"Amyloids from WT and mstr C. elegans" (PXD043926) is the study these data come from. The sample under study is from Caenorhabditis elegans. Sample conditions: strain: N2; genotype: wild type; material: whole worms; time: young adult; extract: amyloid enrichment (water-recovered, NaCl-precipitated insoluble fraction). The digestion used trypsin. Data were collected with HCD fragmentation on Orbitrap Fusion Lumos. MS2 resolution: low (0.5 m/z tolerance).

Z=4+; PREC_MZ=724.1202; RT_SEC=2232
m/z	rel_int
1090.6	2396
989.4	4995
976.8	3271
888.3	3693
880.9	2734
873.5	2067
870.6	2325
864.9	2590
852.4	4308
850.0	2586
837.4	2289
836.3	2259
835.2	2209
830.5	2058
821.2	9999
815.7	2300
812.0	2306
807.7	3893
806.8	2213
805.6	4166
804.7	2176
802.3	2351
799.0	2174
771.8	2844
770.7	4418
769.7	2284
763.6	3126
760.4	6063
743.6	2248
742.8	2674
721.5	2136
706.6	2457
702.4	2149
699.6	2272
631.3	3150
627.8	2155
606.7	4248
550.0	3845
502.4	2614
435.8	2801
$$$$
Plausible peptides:
  ASKKNDLLVEIWQDYTTQEEAAAAAK | probable
Mods: none | Molecular formula: C127H201N33O44 | Calculated mass: 2892.4505 Da | Explained intensity: 47% | Residues whose order the peaks leave open: A1-L8, V9-E10, A21-K26
Marked peaks: 502.4 [y6], 631.3 [y7 +E], 760.4 [y8 +E], 888.3 [y9 +Q], 989.4 [y10 +T], 1090.6 [y11 +T], 870.6 [b8], 435.8 [b8++], 550.0 [b10++ +VE], 606.7 [b11++ +I], 699.6 [b12++ +W], 763.6 [b13++ +Q], 821.2 [b14++ +D], 852.4 [b8-H2O], 812.0 [b14-H2O++]